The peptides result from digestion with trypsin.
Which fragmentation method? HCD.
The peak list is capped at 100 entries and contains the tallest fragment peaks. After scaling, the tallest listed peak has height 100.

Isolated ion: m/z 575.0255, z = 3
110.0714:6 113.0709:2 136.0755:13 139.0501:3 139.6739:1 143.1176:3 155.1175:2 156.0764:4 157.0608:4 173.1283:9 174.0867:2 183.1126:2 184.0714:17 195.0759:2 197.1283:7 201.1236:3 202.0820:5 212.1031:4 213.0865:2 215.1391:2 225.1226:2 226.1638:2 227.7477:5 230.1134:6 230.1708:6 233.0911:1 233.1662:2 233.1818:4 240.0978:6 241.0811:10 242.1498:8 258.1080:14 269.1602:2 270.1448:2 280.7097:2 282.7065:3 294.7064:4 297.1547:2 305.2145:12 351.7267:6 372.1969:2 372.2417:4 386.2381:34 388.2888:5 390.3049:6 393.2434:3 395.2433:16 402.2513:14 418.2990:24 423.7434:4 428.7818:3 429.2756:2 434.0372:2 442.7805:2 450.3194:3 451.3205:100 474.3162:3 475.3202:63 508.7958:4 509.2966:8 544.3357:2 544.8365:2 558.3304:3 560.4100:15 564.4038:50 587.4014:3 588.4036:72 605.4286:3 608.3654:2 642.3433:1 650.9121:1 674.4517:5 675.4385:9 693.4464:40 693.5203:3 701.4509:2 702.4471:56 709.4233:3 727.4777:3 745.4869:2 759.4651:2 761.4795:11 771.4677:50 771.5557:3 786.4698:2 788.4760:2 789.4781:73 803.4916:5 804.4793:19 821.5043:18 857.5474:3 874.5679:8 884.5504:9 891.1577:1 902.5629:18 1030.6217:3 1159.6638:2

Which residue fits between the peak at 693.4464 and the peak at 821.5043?
Gap: 128.0579 | Match: glutamine (Q) | Residue mass: 128.0586

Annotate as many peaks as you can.
451.3205 is y1, 226.1638 is y1++, 564.4038 is y2, 282.7065 is y2++, 693.4464 is y3, 821.5043 is y4, 418.2990 is b1, 475.3202 is b2, 588.4036 is b3, 702.4471 is b4, 789.4781 is b5, 902.5629 is b6, 1030.6217 is b7, 1159.6638 is b8, 675.4385 is y3-H2O, 803.4916 is y4-H2O, 804.4793 is y4-NH3, 402.2513 is y4-H2O++, 771.4677 is b5-H2O, 884.5504 is b6-H2O, 390.3049 is a1, 560.4100 is a3, 674.4517 is a4, 761.4795 is a5, 874.5679 is a6, 173.1283 is internal SL-CO, 174.0867 is internal NS-CO, 183.1126 is internal SL-H2O, 184.0714 is internal NS-H2O, 201.1236 is internal SL, 202.0820 is internal NS, 230.1134 is internal QE-CO, 240.0978 is internal QE-H2O, 242.1498 is internal LQ, 258.1080 is internal QE, 305.2145 is whole tag

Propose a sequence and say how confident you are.
1) (+304.21)-LGINSLQELK(+304.21), probability 0.99

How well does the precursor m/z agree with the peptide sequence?
Calculated m/z 575.0252 implies an error of +0.6 ppm.

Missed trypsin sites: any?
No missed sites.